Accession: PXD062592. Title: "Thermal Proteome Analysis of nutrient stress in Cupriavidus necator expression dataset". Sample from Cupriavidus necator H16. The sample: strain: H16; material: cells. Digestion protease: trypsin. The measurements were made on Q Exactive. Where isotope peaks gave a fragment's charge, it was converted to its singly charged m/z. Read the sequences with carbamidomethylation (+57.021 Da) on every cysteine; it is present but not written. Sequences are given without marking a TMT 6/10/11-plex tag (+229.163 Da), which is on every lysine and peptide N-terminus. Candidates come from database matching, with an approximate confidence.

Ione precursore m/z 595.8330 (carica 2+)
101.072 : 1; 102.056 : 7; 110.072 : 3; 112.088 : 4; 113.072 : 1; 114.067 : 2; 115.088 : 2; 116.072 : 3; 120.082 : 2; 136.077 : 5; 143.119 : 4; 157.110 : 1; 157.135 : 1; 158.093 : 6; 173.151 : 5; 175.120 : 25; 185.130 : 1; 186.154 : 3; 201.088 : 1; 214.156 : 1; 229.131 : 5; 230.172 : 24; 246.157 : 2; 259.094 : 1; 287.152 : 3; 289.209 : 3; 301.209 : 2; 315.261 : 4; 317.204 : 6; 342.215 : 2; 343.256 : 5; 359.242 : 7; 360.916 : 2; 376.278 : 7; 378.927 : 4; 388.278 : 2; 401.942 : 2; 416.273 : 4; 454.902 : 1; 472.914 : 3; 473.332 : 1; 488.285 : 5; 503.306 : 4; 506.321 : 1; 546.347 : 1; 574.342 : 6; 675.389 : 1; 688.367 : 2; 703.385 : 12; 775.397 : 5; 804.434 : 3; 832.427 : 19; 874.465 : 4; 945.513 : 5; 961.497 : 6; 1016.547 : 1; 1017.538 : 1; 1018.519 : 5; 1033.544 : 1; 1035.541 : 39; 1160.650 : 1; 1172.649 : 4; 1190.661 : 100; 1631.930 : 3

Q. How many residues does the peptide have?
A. 9 residues long.

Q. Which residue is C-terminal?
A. Arginine, written R.

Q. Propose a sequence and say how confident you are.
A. SVSAEELAR, 0.99

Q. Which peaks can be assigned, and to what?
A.
mz,ion
102.056,Imm-E
112.088,Imm-R-17
157.110,y1-18
158.093,y1-17
175.120,y1
229.131,y2-17
230.172,tag ion
246.157,y2
289.209,a1
317.204,b1
342.215,y3-17
359.242,y3
388.278,a2
416.273,b2
488.285,y4
503.306,b3
546.347,a4
574.342,b4
675.389,a5
688.367,y6
703.385,b5
775.397,y7
804.434,a6
832.427,b6
874.465,y8
945.513,b7
1016.547,b8
1190.661,prec

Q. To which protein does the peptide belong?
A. Glutamyl-tRNA(Gln) amidotransferase subunit A (gatA, Q0KFF8), residues 22 to 30.

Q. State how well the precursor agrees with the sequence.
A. Theory gives m/z 595.8326; the error is then +0.7 ppm.